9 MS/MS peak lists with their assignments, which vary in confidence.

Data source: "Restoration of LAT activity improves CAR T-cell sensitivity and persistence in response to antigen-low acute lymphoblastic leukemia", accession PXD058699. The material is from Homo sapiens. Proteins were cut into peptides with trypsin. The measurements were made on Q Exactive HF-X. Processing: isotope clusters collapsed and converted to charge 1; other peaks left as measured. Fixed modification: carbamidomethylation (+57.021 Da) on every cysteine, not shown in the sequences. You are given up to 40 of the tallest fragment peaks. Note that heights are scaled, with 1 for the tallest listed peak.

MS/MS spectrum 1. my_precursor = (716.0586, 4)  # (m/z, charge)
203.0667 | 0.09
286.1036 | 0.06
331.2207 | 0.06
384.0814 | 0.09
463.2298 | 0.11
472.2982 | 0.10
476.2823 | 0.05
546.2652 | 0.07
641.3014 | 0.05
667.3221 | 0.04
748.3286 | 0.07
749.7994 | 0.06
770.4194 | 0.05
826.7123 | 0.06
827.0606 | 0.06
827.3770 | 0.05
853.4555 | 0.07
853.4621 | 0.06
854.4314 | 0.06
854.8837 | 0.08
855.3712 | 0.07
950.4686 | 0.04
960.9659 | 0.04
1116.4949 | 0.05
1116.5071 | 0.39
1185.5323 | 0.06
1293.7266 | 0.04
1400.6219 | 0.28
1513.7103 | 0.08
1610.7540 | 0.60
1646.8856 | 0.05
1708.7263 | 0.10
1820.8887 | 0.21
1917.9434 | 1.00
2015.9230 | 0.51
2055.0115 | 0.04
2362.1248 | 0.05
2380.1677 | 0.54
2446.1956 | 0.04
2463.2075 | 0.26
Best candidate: SDT[+79.9663]PEVHPPLPISQS[+79.9663]PENESNDRR
ID confidence: likely, 70%
Not ruled out: S[+79.9663]DTPEVHPPLPISQS[+79.9663]PENESNDRR (long shot, 15%); SDT[+79.9663]PEVHPPLPIS[+79.9663]QSPENESNDRR (long shot, 5%)
Fragment annotation (best match): y2 = 331.2207, y9 = 1116.5071, y12(2+) = 749.7994, y14 = 1708.7263, y17 = 2015.9230, y21(3+) = 826.7123, b2 = 203.0667, b3 = 384.0814, y10-H3PO4 = 1185.5323, y12-H3PO4 = 1400.6219, y13-H3PO4 = 1513.7103, y14-H3PO4 = 1610.7540, y16-H3PO4 = 1820.8887, y17-H3PO4 = 1917.9434, y18-H3PO4 = 2055.0115, y21-H3PO4 = 2380.1677, b3-H3PO4 = 286.1036, b7-H3PO4 = 748.3286, internal-PEVH = 463.2298

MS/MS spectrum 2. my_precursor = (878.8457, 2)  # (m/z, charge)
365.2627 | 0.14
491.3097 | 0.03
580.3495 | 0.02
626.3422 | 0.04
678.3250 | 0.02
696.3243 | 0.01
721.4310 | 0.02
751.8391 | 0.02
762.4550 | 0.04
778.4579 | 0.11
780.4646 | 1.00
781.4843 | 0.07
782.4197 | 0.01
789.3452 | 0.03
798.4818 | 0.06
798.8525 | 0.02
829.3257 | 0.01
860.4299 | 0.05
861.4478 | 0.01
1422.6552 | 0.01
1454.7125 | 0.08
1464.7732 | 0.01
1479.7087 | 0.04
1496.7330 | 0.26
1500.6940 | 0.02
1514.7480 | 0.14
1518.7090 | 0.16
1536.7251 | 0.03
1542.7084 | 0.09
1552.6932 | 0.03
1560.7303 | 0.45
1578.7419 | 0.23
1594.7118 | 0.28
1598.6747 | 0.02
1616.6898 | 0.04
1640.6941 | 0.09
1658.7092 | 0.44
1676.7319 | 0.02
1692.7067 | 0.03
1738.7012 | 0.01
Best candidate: S[+79.9663]RS[+79.9663]PMHYM[+15.9949]YRPR
ID confidence: long shot, 20%
Not ruled out: S[+79.9663]RS[+79.9663]PM[+15.9949]HYMYRPR (long shot, 15%); SRS[+79.9663]PM[+15.9949]HY[+79.9663]MYRPR (long shot, 10%); SRS[+79.9663]PM[+15.9949]HYMY[+79.9663]RPR (long shot, 5%); other (toss-up, 50%)
Fragment annotation (best match): no ion series assigned

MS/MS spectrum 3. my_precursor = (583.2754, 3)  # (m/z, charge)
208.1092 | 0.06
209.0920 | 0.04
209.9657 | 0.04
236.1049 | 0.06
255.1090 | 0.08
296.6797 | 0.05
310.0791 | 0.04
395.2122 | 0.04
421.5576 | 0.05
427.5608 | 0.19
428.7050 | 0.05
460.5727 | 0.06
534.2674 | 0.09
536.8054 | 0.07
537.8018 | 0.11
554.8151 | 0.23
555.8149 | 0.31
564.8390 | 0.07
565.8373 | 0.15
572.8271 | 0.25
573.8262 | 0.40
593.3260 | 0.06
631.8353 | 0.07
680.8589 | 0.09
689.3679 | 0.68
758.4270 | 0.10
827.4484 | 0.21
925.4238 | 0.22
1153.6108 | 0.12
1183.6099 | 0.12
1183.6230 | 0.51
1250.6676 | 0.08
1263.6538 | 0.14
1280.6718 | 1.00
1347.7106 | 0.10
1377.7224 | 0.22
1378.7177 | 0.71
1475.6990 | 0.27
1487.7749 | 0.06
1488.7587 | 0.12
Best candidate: GSQPPPAAESQSS[+79.9663]LRR
ID confidence: long shot, 20%
Not ruled out: GSQPPPAAESQS[+79.9663]SLRR (long shot, 20%); GSQPPPAAES[+79.9663]QSSLRR (long shot, 15%); other (toss-up, 45%)
Fragment annotation (best match): y13 = 1475.6990, y11-H3PO4 = 1183.6230, y12-H3PO4 = 1280.6718, y13-H3PO4 = 1377.7224, y13-H3PO4(2+) = 689.3679, b3-H2O = 255.1090

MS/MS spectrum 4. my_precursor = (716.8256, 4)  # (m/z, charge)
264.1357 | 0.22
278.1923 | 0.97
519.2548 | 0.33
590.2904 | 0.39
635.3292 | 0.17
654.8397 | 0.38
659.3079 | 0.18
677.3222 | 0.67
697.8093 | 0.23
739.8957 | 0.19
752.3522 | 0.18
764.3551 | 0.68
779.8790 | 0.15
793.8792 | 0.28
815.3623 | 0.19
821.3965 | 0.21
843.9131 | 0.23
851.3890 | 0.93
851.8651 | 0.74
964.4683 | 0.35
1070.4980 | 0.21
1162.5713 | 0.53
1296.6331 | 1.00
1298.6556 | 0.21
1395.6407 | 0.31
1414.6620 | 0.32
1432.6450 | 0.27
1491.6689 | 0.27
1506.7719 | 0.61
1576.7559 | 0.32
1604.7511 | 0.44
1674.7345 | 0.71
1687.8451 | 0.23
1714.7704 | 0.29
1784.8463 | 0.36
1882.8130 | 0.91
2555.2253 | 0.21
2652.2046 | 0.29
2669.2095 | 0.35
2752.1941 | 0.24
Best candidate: LREQGTES[+79.9663]RSST[+79.9663]PLPTISSSAENTR
ID confidence: long shot, 15%
Not ruled out: LREQGTESRS[+79.9663]ST[+79.9663]PLPTISSSAENTR (long shot, 15%); LREQGT[+79.9663]ESRSST[+79.9663]PLPTISSSAENTR (long shot, 10%); LREQGTESRSS[+79.9663]T[+79.9663]PLPTISSSAENTR (long shot, 10%); other (toss-up, 50%)
Fragment annotation (best match): y4 = 519.2548, y5 = 590.2904, y6 = 677.3222, y7 = 764.3551, y8 = 851.3890, y9 = 964.4683, y11 = 1162.5713, b14(2+) = 851.8651, y6-H2O = 659.3079, b12-H3PO4(2+) = 697.8093, b13-H3PO4 = 1491.6689, b14-H3PO4 = 1604.7511, b16-H2O = 1882.8130, precursor(2+) = 1432.6450

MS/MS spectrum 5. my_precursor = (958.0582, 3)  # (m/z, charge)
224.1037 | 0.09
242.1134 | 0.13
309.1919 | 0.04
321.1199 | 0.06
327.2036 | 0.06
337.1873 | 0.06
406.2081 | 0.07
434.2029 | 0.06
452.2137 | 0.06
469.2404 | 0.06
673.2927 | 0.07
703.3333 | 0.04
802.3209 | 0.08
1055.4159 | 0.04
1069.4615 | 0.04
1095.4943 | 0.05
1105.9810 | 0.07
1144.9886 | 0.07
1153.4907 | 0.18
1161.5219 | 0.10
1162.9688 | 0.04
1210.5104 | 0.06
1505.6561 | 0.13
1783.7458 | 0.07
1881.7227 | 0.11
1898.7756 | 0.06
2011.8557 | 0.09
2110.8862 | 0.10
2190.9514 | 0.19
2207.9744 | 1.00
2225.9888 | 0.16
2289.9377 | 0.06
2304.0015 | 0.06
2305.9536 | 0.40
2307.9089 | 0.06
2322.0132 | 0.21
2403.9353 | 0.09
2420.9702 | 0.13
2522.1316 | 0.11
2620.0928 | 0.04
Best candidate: GPSLNPVLDYDHGSRS[+79.9663]QES[+79.9663]GYYDR
ID confidence: toss-up, 40%
Not ruled out: GPSLNPVLDYDHGS[+79.9663]RSQES[+79.9663]GYYDR (long shot, 30%); GPSLNPVLDYDHGS[+79.9663]RS[+79.9663]QESGYYDR (long shot, 15%); other (long shot, 15%)
Fragment annotation (best match): y5 = 673.2927, y19 = 2403.9353, b3 = 242.1134, b5 = 469.2404, y13-H3PO4(2+) = 802.3209, y15-H3PO4 = 1881.7227, y17-H3PO4(2+) = 1055.4159, y19-H3PO4 = 2305.9536, y19-H3PO4(2+) = 1153.4907, y20-H3PO4(2+) = 1210.5104, y22-H3PO4 = 2620.0928, b3-H2O = 224.1037, b4-H2O = 337.1873, b5-NH3 = 452.2137, b21-H3PO4 = 2322.0132, internal-PVLDYD = 703.3333

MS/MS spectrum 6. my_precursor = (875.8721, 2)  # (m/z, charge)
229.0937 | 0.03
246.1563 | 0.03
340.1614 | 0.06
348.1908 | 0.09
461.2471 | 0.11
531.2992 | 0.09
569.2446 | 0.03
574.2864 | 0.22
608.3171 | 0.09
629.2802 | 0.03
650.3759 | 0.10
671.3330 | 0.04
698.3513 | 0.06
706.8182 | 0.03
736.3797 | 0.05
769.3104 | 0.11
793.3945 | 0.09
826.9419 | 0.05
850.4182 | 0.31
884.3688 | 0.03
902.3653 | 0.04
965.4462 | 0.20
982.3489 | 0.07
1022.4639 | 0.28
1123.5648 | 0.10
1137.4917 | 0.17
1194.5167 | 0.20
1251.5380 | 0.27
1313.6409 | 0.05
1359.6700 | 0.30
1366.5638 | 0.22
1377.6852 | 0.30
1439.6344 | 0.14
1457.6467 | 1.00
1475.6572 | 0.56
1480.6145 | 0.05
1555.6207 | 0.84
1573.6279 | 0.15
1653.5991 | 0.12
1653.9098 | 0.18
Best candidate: unknown

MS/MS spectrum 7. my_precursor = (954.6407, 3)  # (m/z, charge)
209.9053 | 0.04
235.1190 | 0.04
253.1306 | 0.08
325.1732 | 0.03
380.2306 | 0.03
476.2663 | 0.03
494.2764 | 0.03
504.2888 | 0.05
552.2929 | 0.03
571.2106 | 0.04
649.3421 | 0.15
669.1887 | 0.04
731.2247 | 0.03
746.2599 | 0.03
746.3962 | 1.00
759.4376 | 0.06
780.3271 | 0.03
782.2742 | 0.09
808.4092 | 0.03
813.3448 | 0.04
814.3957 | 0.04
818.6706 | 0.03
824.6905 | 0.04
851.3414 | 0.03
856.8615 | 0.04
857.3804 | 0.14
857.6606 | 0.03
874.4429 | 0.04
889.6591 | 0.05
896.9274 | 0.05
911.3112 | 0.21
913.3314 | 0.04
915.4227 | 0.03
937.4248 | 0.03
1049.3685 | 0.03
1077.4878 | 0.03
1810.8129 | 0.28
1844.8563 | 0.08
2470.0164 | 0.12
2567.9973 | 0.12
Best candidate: no peptide assigned

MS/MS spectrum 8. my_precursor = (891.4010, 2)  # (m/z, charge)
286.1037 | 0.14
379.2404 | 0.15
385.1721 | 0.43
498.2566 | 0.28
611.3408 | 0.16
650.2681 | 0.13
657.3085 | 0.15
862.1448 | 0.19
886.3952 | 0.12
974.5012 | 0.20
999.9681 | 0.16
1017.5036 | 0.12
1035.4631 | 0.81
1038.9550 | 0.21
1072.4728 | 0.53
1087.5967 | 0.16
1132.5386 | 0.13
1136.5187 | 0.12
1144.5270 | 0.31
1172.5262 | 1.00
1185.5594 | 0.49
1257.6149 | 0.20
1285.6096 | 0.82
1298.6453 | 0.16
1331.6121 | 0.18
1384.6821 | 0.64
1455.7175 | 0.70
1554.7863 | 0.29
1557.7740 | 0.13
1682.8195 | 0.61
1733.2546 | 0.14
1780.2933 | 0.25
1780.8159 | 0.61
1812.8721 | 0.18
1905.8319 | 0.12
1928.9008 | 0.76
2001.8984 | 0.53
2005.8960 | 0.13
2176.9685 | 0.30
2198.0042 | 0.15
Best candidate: unknown

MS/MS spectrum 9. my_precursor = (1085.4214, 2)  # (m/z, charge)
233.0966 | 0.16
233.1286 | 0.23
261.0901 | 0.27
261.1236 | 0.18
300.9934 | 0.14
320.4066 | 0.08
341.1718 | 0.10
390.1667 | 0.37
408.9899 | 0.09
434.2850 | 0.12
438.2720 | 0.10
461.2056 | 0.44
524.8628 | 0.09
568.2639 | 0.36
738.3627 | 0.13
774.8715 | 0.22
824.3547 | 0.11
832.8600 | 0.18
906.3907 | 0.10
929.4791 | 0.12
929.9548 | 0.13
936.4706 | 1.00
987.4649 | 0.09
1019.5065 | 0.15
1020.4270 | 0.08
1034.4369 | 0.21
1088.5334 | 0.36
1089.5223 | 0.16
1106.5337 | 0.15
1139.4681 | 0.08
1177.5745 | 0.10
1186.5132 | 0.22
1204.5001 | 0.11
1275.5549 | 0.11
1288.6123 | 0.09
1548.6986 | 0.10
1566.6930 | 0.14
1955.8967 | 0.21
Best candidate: unknown